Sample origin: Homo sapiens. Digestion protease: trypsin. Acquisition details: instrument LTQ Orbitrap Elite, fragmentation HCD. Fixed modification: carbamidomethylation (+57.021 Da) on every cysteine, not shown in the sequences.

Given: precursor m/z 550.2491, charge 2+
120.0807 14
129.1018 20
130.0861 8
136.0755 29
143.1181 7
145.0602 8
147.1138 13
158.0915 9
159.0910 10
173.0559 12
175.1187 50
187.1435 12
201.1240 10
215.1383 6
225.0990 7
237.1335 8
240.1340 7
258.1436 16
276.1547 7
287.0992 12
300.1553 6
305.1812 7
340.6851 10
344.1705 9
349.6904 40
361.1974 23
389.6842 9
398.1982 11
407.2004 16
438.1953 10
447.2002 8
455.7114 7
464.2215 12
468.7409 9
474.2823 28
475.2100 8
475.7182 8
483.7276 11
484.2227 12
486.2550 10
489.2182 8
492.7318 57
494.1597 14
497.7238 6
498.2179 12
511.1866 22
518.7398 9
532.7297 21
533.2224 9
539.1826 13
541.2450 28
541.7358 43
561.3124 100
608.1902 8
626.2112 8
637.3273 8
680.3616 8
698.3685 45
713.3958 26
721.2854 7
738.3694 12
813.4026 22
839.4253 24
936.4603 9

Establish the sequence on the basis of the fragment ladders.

The precursor is at m/z 550.2491, its charge is 2+, and its neutral mass is 1098.484 Da.

Reading the y ions from the C-terminus, with water plus a proton (19.018) as the start:
y1 175.1187: +156.1009 = R
y2 361.1974: +186.0787 = W
y3 474.2823: +113.0849 = L/I
y4 561.3124: +87.0301 = S
y5 698.3685: +137.0561 = H
y6 813.4026: +115.0341 = D
MH+ exceeds the last y ion by 286.09, corresponding to a gap, left open

b series, reading in from the N-terminus, initial value a proton (1.007):
b2 173.0559: +172.0486 = a gap (could be D + G, in either order)
b3 287.0992: +114.0433 = N
b5 539.1826: +252.0834 = a gap (could be D + H, in either order)
b6 626.2112: +87.0286 = S
From the last b ion to the whole peptide (MH+, less water): 455.27 = a gap, left open

Reading, N- to C-terminus: [172.0486]NDHSLWR (unresolved stretches are given as masses). L = Leu or Ile.

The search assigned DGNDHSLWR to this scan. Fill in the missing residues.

DG accounts for the 172.0486 gap (calc. 172.048).
Whole peptide: calculated 1098.484 Da, measured 1098.484.

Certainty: near certain, 99%
Fragment assignments: 175.1187 -> y1, 361.1974 -> y2, 474.2823 -> y3, 561.3124 -> y4, 698.3685 -> y5, 349.6904 -> y5++, 813.4026 -> y6, 407.2004 -> y6++, 464.2215 -> y7++, 492.7318 -> y8++, 173.0559 -> b2, 287.0992 -> b3, 539.1826 -> b5, 626.2112 -> b6, 158.0915 -> y1-NH3, 344.1705 -> y2-NH3, 680.3616 -> y5-H2O, 340.6851 -> y5-H2O++, 398.1982 -> y6-H2O++, 455.7114 -> y7-NH3++, 483.7276 -> y8-H2O++, 484.2227 -> y8-NH3++, 721.2854 -> b7-H2O, 145.0602 -> a2, 511.1866 -> a5, 541.2450 -> parent-H2O++, 541.7358 -> parent-NH3++, 201.1240 -> int(SL), 225.0990 -> int(HS), 159.0910 -> immonium W